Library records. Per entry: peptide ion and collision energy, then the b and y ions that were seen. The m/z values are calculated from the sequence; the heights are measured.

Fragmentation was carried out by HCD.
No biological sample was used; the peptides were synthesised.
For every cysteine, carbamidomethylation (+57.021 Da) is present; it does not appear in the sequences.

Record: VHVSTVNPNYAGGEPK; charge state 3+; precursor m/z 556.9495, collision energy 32
147.113 7 y_1
237.135 67 b_2
244.166 100 y_2
279.648 1 y_6²⁺
312.179 2 b_6²⁺
336.203 50 b_3
361.179 2 y_7²⁺
369.201 5 b_7²⁺
373.208 1 y_3
417.727 3 b_8²⁺
423.235 9 b_4
430.230 7 y_4
466.727 60 y_9²⁺
474.749 2 b_9²⁺
487.251 80 y_5
523.749 2 y_10²⁺
524.283 35 b_5
556.280 8 b_10²⁺
558.288 83 y_6
620.309 3 b_12²⁺
623.351 32 b_6
721.352 60 y_7
737.394 74 b_7
834.447 1 b_8
835.394 29 y_8
932.447 32 y_9
948.490 12 b_9
1046.490 3 y_10

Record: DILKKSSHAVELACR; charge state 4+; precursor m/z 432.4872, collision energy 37
175.119 100 y_1
200.136 3 b_5³⁺
203.597 4 y_3²⁺
229.118 32 b_2
335.150 69 y_2
342.202 5 b_3
406.187 89 y_3
441.254 3 b_12³⁺
455.261 14 b_8²⁺
490.780 29 b_9²⁺
519.271 29 y_4
540.314 10 b_10²⁺
604.835 7 b_11²⁺
629.322 4 y_11²⁺
648.313 18 y_5
747.382 5 y_6
818.419 5 y_7

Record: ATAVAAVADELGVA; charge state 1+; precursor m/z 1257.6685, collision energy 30
173.092 2 b_2
244.129 5 b_3
343.198 22 b_4
359.229 2 y_4
414.235 49 b_5
485.272 100 b_6
584.340 60 b_7
655.377 21 b_8
770.404 18 b_9
899.447 26 b_10
1012.531 4 b_11
1069.552 9 b_12

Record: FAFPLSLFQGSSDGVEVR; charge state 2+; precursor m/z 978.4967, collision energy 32
175.119 12 y_1
219.113 31 b_2
274.187 20 y_2
366.181 8 b_3
403.230 10 y_3
463.234 8 b_4
559.320 49 y_5
576.318 3 b_5
663.350 5 b_6
674.347 7 y_6
761.379 8 y_7
776.434 5 b_7
795.910 43 y_15²⁺
848.411 14 y_8
869.444 15 y_16²⁺
905.432 85 y_9
923.503 4 b_8
1033.491 50 y_10
1180.559 100 y_11
1293.643 34 y_12
1380.675 65 y_13
1493.759 15 y_14
1590.812 44 y_15
1737.881 2 y_16

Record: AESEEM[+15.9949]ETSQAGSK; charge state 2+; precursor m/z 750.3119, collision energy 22
147.113 4 y_1
201.087 13 b_2
234.145 6 y_2
288.119 7 b_3
291.166 21 y_3
362.203 17 y_4
417.162 10 b_4
490.262 7 y_5
542.235 7 y_10²⁺
546.204 11 b_5
577.294 20 y_6
606.756 5 y_11²⁺
650.272 100 y_12²⁺
678.342 21 y_7
693.240 10 b_6
714.793 6 y_13²⁺
807.384 19 y_8
822.282 12 b_7
923.330 11 b_8
954.420 25 y_9
1010.362 3 b_9
1083.462 22 y_10
1138.421 8 b_10
1209.458 13 b_11
1212.505 7 y_11
1266.479 3 b_12
1299.537 14 y_12
1353.511 3 b_13

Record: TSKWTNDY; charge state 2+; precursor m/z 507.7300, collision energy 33
182.081 100 y_1
189.087 20 b_2
297.108 23 y_2
317.182 9 b_3
411.151 5 y_3
417.193 4 b_7²⁺
503.261 22 b_4
604.309 10 b_5
698.278 5 y_5
718.352 8 b_6
826.373 18 y_6
833.379 16 b_7
913.405 10 y_7

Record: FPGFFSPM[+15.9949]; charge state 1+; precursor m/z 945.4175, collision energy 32
166.053 15 y_1
245.128 10 b_2
263.106 100 y_2
302.150 60 b_3
350.138 43 y_3
449.218 36 b_4
596.287 17 b_5
683.319 11 b_6

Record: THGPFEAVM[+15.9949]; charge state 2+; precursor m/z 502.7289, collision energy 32
166.053 100 y_1
239.114 13 b_2
265.122 19 y_2
296.135 6 b_3
335.153 1 b_6²⁺
336.159 2 y_3
370.672 3 b_7²⁺
420.206 1 b_8²⁺
540.257 5 b_5
669.299 18 b_6
740.336 50 b_7
839.405 21 b_8